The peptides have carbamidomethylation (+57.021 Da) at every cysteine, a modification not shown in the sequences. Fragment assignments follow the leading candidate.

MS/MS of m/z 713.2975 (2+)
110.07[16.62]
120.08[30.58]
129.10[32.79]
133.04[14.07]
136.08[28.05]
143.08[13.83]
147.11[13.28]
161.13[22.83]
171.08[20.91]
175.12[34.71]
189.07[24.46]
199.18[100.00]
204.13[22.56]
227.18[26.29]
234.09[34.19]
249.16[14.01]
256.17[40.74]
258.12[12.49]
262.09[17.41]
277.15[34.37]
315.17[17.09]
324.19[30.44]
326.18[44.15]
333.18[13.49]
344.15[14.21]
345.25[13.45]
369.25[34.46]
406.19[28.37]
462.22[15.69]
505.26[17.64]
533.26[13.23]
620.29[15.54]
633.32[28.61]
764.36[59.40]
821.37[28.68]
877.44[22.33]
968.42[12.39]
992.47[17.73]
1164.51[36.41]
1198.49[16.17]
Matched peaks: a(1) = 133.04; y(1) = 175.12; a(2) = 234.09; b(2) = 262.09; internal DDI = 344.15; y(3) = 406.19; y(4) = 505.26; y(5) = 633.32; y(6) = 764.36; y(7) = 877.44; y(8) = 992.47; y(10) = 1164.51
Candidate peptides:
#1 CTGDDIMQVCAR: 0.99
PTMs: only the fixed ones; Elemental formula: C54H92N18O21S3; Calculated mass: 1424.5847 Da; Precursor error: -3.0 ppm; Backbone bonds with an ion: 8 of 11; Source protein: DNA-directed RNA polymerase II subunit RPB3 (NCU01515, Q1K5K1); Position in protein: 115-126; Organism: Neurospora crassa

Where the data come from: Taxonomy: Neurospora crassa. Sample details: strain: FGSC 2489; genotype: wild type; medium: Vogel's salts, pre-grown on 2% sucrose; treatment: D-galacturonic acid + L-rhamnose; dose: 1 mM each; time: 2 minute. Digest: trypsin. The instrument was Q Exactive.